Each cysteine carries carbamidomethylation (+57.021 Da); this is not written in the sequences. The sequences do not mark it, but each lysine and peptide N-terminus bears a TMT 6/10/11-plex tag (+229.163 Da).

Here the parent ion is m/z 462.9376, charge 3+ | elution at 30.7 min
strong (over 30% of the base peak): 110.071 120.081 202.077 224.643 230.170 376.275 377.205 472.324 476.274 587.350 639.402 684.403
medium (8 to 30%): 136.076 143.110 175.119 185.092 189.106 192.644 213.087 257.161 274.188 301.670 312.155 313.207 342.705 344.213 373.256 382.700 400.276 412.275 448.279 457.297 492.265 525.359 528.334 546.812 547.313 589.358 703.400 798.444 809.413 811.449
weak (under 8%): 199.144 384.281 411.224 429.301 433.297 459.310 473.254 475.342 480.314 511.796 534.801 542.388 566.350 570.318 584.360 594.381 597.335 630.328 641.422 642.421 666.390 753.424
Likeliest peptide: M[Oxidation]VLNPDVVVR, probability 0.99
Modifications: oxidation on M1
Elemental formula: C58[13C]4H108N15[15N]O17S
Calculated mass: 1385.7904 Da
Precursor error: +0.4 ppm
Cleavages seen: 9 of 9
Residues whose order the peaks leave open: none
Explained peaks:
- 175.119: y1
- 274.188: y2
- 373.256: y3
- 472.324: y4
- 587.350: y5
- 684.403: y6
- 342.705: y6++
- 798.444: y7
- 377.205: b1
- 476.274: b2
- 589.358: b3
- 703.400: b4
- 257.161: y2-NH3
- 570.318: y5-NH3
- 666.390: y6-H2O
- 412.275: b2-CH4SO
- 525.359: b3-CH4SO
- 639.402: b4-CH4SO
- 448.279: a2
- 185.092: int PD-CO
- 199.144: int VV
- 213.087: int PD
- 312.155: int PDV
- 411.224: int PDVV
- 230.170: intact tag

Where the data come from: Sample from Chryseobacterium sp. P567. The protease used was trypsin. The instrument was Orbitrap Exploris 480, and the fragmentation method was HCD.